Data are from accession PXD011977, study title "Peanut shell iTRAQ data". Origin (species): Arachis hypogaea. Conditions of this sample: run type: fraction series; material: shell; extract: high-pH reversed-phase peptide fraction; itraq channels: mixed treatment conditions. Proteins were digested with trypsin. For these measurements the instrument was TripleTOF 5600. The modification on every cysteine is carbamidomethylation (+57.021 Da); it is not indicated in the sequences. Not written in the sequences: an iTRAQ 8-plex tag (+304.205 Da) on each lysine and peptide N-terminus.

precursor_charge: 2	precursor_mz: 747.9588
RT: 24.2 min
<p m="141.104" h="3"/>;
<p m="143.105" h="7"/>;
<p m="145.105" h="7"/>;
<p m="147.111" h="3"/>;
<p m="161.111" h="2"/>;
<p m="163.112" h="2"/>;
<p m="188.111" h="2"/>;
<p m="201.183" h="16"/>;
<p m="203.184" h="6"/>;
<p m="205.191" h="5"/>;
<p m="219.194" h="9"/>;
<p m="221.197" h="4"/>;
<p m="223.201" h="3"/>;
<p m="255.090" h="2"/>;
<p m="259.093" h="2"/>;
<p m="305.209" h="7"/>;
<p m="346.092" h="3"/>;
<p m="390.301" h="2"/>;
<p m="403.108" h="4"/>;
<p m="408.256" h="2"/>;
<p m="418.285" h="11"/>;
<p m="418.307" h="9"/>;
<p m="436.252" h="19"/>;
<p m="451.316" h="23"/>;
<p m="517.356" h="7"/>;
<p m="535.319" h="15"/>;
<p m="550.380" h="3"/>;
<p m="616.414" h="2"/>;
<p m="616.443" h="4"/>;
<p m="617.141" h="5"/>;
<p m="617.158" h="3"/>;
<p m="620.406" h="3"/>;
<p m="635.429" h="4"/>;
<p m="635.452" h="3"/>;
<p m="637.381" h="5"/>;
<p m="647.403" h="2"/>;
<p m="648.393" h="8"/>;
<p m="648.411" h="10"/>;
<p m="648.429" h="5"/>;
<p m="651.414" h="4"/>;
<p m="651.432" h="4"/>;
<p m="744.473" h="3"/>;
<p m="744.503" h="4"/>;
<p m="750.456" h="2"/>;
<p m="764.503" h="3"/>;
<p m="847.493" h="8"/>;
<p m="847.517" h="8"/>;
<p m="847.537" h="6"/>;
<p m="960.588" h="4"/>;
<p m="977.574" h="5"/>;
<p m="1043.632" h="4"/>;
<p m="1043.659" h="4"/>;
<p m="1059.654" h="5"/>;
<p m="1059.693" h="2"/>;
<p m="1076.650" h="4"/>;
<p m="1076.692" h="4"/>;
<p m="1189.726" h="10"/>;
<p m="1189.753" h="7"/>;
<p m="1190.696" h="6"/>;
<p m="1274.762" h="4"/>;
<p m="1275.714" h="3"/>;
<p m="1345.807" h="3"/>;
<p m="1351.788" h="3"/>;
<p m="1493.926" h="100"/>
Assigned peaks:
| m/z | ion |
|---|---|
| 305.209 | whole tag |
| 408.256 | a1 |
| 436.252 | b1 |
| 451.316 | y1 |
| 535.319 | b2 |
| 620.406 | a3 |
| 635.429 | y3 |
| 648.411 | b3 |
| 750.456 | y4 |
| 847.517 | y5 |
| 960.588 | y6 |
| 1059.654 | y7 |
Possible identities:
* MVIPDALK	99%
Theoretical neutral mass: 1493.9101 Da; Mass error: -4.7 ppm; Explained intensity: 23%; Backbone bonds with an ion: 6 of 7